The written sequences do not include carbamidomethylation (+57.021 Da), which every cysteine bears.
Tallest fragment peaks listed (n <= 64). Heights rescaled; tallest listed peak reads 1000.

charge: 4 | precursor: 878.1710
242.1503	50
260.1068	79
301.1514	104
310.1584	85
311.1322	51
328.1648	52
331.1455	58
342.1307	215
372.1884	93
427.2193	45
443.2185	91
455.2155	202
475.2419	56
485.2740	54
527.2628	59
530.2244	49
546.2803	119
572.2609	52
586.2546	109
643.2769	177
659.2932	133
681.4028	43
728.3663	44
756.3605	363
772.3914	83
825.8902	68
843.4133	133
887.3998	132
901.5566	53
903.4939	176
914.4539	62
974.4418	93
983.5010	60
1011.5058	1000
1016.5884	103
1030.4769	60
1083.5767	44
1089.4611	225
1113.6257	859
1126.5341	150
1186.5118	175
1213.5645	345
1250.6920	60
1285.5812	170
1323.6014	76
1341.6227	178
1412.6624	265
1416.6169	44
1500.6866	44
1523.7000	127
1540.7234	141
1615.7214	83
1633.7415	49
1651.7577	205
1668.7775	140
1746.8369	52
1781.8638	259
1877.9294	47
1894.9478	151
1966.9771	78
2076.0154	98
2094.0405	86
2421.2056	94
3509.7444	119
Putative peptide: DPEIMGIMSDPVMQAILQQAQSDPAALSEHMR - 75%; PDEIMGIMSDPVMQAILQQAQSDPAALSEHMR - 25%
Two adjacent residues could be the other way round.
Precursor neutral mass: 3508.655 Da
Interpreted peaks for the first candidate:
242.1503	50 internal LQ
260.1068	79 internal MQ
301.1514	104 ?
310.1584	85 ?
311.1322	51 ?
328.1648	52 internal QQA
331.1455	58 internal MQA
342.1307	215 b3
372.1884	93 ?
427.2193	45 a4
443.2185	91 y3
455.2155	202 b4
475.2419	56 ?
485.2740	54 ?
527.2628	59 internal PVMQA
530.2244	49 ?
546.2803	119 ?
572.2609	52 y4
586.2546	109 b5
643.2769	177 b6
659.2932	133 y5
681.4028	43 ?
728.3663	44 a7
756.3605	363 b7
772.3914	83 ?
825.8902	68 y15-H2O²⁺
843.4133	133 y7
887.3998	132 b8
901.5566	53 ?
903.4939	176 ?
914.4539	62 y8
974.4418	93 b9
983.5010	60 y18²⁺
1011.5058	1000 y9
1016.5884	103 ?
1030.4769	60 ?
1083.5767	44 ?
1089.4611	225 b10
1113.6257	859 ?
1126.5341	150 y10
1186.5118	175 b11
1213.5645	345 y11
1250.6920	60 ?
1285.5812	170 b12
1323.6014	76 y12-H2O
1341.6227	178 y12
1412.6624	265 y13
1416.6169	44 b13
1500.6866	44 ?
1523.7000	127 y14-NH3
1540.7234	141 y14
1615.7214	83 b15
1633.7415	49 ?
1651.7577	205 y15-NH3
1668.7775	140 y15
1746.8369	52 ?
1781.8638	259 y16
1877.9294	47 y17-NH3
1894.9478	151 y17
1966.9771	78 ?
2076.0154	98 y19-H2O
2094.0405	86 y19
2421.2056	94 y22
3509.7444	119 ?

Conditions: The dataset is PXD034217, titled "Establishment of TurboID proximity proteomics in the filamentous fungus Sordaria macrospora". Material from Sordaria macrospora was analysed. Conditions of this sample: material: mycelium; medium: Sordaria Westergaard's medium with 50 nM biotin and 40 mg/L arginine; time: 4 days growth; treatment: biotin boost 10 µM, 30 min; extract: biotin affinity purification (Strep-Tactin). Protein digestion was performed with trypsin. Tandem mass spectra were obtained on Q Exactive HF. Where isotope peaks gave a fragment's charge, it was converted to its singly charged m/z.